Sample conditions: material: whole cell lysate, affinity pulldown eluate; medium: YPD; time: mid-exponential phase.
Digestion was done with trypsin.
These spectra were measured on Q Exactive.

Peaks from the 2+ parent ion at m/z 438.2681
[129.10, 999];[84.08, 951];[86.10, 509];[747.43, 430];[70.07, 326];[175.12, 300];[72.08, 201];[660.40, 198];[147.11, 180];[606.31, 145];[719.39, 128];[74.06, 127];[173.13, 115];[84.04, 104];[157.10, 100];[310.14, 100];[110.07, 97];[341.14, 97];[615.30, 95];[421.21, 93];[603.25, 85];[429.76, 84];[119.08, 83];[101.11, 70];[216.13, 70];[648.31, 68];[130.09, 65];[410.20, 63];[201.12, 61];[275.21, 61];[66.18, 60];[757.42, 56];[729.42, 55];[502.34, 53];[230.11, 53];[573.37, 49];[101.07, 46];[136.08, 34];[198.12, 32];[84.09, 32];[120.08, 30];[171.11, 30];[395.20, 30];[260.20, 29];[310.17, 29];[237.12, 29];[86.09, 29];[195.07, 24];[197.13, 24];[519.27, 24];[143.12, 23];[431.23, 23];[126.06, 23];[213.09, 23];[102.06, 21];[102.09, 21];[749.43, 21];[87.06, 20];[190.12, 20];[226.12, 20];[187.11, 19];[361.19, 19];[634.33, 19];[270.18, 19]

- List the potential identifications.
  {"KSSATLLR": "99%"}

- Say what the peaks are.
  Imm-T at 74.06 | Imm-K-NH3 at 84.08 | Imm-L/I at 86.10 | a1 at 101.11 | y1 at 175.12 | b2-H2O at 198.12 | b2 at 216.13 | precursor-NH3^2 at 429.76 | y4 at 502.34 | y5 at 573.37 | y6 at 660.40 | y7-H2O at 729.42 | y7 at 747.43